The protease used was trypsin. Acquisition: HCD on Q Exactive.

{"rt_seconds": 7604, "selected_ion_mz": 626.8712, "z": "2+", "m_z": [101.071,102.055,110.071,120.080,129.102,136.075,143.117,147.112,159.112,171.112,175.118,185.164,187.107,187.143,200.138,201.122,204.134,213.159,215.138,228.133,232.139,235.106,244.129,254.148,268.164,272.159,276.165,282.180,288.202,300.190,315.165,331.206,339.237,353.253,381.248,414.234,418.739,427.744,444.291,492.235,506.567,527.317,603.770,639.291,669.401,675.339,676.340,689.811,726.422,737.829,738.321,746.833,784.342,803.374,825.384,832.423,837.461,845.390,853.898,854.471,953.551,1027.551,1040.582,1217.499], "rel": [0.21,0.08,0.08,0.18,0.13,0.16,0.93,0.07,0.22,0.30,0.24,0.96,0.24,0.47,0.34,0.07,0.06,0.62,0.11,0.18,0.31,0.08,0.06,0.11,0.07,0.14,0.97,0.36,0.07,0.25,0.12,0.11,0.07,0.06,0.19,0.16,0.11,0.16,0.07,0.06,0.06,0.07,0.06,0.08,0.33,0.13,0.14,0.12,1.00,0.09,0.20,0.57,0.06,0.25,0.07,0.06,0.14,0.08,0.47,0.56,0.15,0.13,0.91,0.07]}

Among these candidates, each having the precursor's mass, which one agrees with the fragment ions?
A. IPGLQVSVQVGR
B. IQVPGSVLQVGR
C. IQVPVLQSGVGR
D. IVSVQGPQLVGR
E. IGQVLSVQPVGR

Option D: IVSVQGPQLVGR.

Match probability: 99%
Peak identities:
immonium Q: 101.071
int VS-CO: 159.112
y1: 175.118
a2: 185.164
int VS: 187.107
int VQ-CO: 200.138
b2: 213.159
int VQ: 228.133
y2: 232.139
b3-H2O: 282.180
b3: 300.190
int SVQ: 315.165
y3: 331.206
b4-H2O: 381.248
int VSVQ: 414.234
y8²⁺: 427.744
y4: 444.291
b5: 527.317
y6: 669.401
y7: 726.422
y8-NH3: 837.461
y9: 953.551
y10: 1040.582